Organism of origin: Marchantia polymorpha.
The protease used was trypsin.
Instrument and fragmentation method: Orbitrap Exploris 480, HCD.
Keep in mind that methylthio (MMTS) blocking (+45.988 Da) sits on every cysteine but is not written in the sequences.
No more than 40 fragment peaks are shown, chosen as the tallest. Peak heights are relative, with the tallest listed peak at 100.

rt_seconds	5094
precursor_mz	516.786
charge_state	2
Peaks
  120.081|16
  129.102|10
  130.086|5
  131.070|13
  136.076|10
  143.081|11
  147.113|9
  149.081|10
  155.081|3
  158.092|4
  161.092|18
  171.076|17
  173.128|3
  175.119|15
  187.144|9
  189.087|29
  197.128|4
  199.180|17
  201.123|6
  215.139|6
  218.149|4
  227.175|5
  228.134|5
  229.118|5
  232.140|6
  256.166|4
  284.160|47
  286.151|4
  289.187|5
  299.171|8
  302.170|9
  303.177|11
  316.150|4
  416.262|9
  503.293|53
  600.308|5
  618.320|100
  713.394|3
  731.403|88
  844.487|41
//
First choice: STLLDSLAGR
Probability: 99%
Explained intensity: 82%
Bond coverage: 8 of 9
Neutral mass: 1031.557 Da
Residues the ladder does not order: S1-T2
Ion assignments: 175.119 is y1, 232.140 is y2, 303.177 is y3, 416.262 is y4, 503.293 is y5, 618.320 is y6, 731.403 is y7, 844.487 is y8, 189.087 is b2, 302.170 is b3, 158.092 is y1-17, 286.151 is y3-17, 600.308 is y6-18, 713.394 is y7-18, 171.076 is b2-18, 284.160 is b3-18, 161.092 is a2, 173.128 is internal SL-28, 187.144 is internal TL-28, 197.128 is internal TL-18, 199.180 is internal LL-28, 201.123 is internal SL, 215.139 is internal TL, 227.175 is internal LL, 229.118 is internal LD, 316.150 is internal LDS